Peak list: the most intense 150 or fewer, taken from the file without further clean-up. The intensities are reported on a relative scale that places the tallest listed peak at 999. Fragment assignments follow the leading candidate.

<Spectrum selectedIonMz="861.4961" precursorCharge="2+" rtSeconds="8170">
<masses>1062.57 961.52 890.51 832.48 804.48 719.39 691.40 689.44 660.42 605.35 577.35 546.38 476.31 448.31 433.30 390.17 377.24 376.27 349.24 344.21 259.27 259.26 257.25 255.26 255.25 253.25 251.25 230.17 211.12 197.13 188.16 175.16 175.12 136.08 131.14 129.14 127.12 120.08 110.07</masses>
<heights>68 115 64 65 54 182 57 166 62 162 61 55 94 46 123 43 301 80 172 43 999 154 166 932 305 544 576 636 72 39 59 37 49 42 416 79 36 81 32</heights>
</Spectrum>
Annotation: 376.27 -> y1 | 433.30 -> y2 | 546.38 -> y3 | 660.42 -> y4 | 890.51 -> y6 | 377.24 -> b1 | 476.31 -> b2 | 605.35 -> b3 | 719.39 -> b4 | 832.48 -> b5 | 961.52 -> b6 | 1062.57 -> b7 | 349.24 -> a1 | 448.31 -> a2 | 577.35 -> a3 | 691.40 -> a4 | 804.48 -> a5 | 120.08 -> imm(F) | 230.17 -> intact tag | 127.12 -> tag reporter | 129.14 -> tag reporter | 131.14 -> tag reporter
Rank 1: [TMT6plex]-FVENIETNLGK[TMT6plex]
Match confidence: confident, 99%
Alternative assignments: none in contention
PTMs: a TMT 6/10/11-plex tag on the N-terminus and a TMT 6/10/11-plex tag on K11
Elemental formula: C72[13C]8H130N16[15N]2O23
Calculated mass: 1720.9765 Da
Precursor error: +0.6 ppm
Intensity explained: 41%
Bond coverage: 10 of 10
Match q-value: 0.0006
Observed mass: 1720.978 Da
Order not shown by the fragments: none

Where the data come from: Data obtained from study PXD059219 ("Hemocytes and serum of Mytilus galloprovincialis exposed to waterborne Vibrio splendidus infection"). The sample was obtained from Mytilus galloprovincialis. Sample conditions: run type: fraction series; material: hemocytes; tmt mix: 5 control and 5 Vibrio splendidus infected pools; fraction: high pH fraction 5. The peptides result from digestion with trypsin. The data come from LTQ Orbitrap Elite.